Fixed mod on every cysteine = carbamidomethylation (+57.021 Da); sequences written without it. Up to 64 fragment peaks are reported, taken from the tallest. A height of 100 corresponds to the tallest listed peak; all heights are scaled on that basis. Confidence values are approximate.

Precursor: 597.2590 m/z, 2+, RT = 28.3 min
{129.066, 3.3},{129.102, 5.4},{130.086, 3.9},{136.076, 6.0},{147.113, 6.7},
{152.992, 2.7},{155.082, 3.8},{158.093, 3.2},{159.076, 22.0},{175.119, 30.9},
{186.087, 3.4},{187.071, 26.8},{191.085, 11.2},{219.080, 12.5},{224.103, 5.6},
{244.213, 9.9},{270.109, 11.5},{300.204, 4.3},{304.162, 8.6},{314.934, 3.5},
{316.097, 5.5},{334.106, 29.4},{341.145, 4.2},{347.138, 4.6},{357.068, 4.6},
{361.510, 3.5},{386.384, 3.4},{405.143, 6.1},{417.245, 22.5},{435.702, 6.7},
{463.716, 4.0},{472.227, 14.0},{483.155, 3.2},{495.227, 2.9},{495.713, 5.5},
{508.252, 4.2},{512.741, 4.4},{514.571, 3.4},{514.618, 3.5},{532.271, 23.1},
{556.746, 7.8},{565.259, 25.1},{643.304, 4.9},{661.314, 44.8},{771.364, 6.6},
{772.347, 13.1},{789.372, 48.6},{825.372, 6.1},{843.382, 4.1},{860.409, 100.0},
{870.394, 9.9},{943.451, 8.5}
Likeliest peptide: DAM(+15.99)AQEDIER
Match confidence: near certain
PTMs: oxidation on M3
Formula: C46H76N14O21S
Precursor mass error: +0.4 ppm
Backbone bonds with an ion: 8 of 9
Protein: Ras guanine nucleotide exchange factor, putative (EHI_131260, C4LXJ2)
Organism: Entamoeba histolytica
Neutral mass: 1192.503 Da
Fragment ions: 175.119 [y1+], 304.162 [y2+], 417.245 [y3+], 532.271 [y4+], 661.314 [y5+], 789.372 [y6+], 860.409 [y7+], 187.071 [b2+], 334.106 [b3+], 405.143 [b4+], 158.093 [y1-NH3+], 643.304 [y5-H2O+], 771.364 [y6-H2O+], 772.347 [y6-NH3+], 843.382 [y7-NH3+], 943.451 [y8-CH4SO+], 495.713 [y8-NH3++], 270.109 [b3-CH4SO+], 316.097 [b3-H2O+], 341.145 [b4-CH4SO+], 159.076 [a2+], 565.259 [p-CH4SO++], 191.085 [int. AM(+15.99)-CO], 219.080 [int. AM(+15.99)], 347.138 [int. M(+15.99)AQ]

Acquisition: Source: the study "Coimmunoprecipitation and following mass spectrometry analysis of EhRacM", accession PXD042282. Derived from Entamoeba histolytica HM-1:IMSS. Experimental condition: strain: HM-1:IMSS; material: trophozoites; genotype: HA-EhRacM overexpression; treatment: DSP crosslinking; medium: BIS medium; extract: anti-HA co-immunoprecipitation eluate. The proteins had been digested by trypsin. Data were collected on Orbitrap Fusion Lumos.